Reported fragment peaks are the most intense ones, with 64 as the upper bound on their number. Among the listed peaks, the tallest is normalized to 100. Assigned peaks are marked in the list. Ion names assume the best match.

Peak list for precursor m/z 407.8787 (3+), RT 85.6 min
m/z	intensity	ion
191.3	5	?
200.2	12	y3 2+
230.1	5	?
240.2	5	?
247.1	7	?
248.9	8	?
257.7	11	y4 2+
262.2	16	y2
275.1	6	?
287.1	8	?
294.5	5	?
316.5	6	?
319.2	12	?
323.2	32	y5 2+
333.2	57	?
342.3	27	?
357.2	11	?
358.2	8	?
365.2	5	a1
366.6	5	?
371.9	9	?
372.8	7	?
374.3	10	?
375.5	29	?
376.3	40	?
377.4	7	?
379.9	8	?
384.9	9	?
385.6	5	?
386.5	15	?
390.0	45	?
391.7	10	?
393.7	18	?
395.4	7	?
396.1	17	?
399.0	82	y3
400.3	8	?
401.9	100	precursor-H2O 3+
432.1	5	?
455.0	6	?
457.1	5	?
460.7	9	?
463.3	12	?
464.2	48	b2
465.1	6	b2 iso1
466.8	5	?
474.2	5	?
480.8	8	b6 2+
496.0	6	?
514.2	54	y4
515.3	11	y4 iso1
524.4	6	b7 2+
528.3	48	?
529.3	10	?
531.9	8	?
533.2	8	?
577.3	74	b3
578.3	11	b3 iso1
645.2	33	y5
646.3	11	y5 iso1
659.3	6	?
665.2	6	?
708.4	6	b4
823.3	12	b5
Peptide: [TMT6plex]-YAIMDHSR
Certainty: 99%
Competing matches: none close
Modified residues: a TMT 6/10/11-plex tag on the N-terminus; Formula: C50[13C]4H85N14[15N]O15S; Precursor mass error: -2.6 ppm; Intensity explained: 49%; Specificity: one end was not made by the enzyme

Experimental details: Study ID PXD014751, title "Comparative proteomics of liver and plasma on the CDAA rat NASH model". The sample under study is from Rattus norvegicus. Experimental condition: strain: Han Wistar (RjHan:WI); time: 12 weeks on diet; diet: CDAA and CSAA animals mixed in one TMT plex. Digestion was done with trypsin. Instrument = Orbitrap Fusion Lumos; fragmentation = CID. Fragment m/z values are accurate only to about 0.5.